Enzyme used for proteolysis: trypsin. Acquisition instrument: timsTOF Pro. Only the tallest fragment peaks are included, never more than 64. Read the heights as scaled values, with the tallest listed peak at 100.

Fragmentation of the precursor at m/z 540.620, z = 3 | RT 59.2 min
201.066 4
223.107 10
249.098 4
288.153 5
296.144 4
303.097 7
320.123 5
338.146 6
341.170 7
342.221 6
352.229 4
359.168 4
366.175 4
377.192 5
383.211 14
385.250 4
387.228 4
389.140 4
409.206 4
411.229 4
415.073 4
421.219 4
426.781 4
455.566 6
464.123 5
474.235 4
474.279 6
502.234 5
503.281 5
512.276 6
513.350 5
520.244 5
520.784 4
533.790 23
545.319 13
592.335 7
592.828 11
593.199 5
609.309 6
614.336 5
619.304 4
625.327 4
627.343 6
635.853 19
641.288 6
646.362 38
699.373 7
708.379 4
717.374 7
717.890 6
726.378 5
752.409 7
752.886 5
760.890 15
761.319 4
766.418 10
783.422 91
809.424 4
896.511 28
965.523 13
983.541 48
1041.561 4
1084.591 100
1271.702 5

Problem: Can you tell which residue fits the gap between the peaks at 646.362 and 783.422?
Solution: Gap: 137.060 | Match: histidine (H) | Residue mass: 137.059

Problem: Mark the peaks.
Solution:
  1084.591 y9
  783.422 y6
  983.541 y8
  646.362 y5
  896.511 y7
  533.790 y9-H2O^2
  635.853 y11^2
  760.890 y13^2
  383.211 y6-H2O^2
  965.523 y8-H2O
  545.319 y4
  717.374 y12^2
  592.335 y10^2
  474.279 y3
  627.343 y11-NH3^2
  288.153 SVT internal
  359.168 TAW internal
  708.379 y12-H2O^2
  619.304 b6-H2O

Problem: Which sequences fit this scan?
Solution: VSYSVTSLHTAWIR (0.99)

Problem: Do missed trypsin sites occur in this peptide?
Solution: None present.

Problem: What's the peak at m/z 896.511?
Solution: m/z 896.511: y7, the last 7 residues (LHTAWIR), charge 1+.

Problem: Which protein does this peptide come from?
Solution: Ig-like domain-containing protein (A0A674EJP1, Salmo trutta), residues 23 to 36.